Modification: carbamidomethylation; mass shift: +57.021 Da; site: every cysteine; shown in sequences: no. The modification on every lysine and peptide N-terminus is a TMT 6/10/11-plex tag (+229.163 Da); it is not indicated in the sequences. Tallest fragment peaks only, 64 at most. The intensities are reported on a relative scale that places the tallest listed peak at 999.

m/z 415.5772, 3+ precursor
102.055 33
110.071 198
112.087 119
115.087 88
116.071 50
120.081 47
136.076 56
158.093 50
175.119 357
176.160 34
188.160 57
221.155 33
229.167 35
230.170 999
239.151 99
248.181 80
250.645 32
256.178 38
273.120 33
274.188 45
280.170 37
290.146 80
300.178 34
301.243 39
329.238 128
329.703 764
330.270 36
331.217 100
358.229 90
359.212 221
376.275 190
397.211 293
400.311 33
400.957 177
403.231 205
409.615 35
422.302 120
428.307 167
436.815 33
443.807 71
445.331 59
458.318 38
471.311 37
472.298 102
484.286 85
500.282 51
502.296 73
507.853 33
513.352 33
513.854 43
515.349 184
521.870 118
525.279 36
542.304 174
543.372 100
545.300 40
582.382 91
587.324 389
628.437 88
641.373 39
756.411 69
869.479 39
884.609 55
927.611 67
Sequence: EIDVRIDR, probability 0.50 / EIDVRLDR, probability 0.50
Mass alone cannot separate the I and L versions.
Observed mass: 1243.710 Da
Ion assignments, assuming the first: 175.119 = y1; 290.146 = y2; 403.231 = y3; 280.170 = y4^2; 329.703 = y5^2; 359.212 = b1; 472.298 = b2; 587.324 = b3; 158.093 = y1-NH3; 273.120 = y2-NH3; 542.304 = y4-NH3; 641.373 = y5-NH3; 869.479 = y7-NH3; 331.217 = a1; 484.286 = IDVR internal; 102.055 = immonium E; 112.087 = immonium R-NH3; 230.170 = tag ion

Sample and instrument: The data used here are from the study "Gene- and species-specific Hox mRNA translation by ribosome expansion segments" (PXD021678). Material from Mus musculus was analysed. Conditions of this sample: strain: C3H/10T1/2; material: cell lysate; extract: 4xS1m aptamer RNA pulldown, RNase A eluate. For digestion, trypsin was used. Instrument: LTQ Orbitrap Elite; fragmentation: HCD.